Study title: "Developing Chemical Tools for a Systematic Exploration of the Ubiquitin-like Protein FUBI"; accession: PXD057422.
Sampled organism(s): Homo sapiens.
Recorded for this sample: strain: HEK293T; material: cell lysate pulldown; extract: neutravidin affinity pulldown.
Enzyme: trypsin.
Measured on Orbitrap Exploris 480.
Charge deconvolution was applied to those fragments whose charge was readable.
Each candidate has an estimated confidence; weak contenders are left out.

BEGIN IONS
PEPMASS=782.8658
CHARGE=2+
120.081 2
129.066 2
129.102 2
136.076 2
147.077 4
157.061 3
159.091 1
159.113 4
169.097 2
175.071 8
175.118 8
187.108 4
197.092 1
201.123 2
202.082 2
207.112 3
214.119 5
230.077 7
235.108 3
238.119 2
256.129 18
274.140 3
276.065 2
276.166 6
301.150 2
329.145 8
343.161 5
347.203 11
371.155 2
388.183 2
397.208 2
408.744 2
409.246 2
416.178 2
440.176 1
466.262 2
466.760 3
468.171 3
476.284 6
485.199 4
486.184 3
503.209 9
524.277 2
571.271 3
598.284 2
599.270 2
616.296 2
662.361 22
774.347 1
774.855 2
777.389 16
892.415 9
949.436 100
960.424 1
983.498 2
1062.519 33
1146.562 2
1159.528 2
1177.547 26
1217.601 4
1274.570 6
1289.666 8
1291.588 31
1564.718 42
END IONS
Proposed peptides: unidentified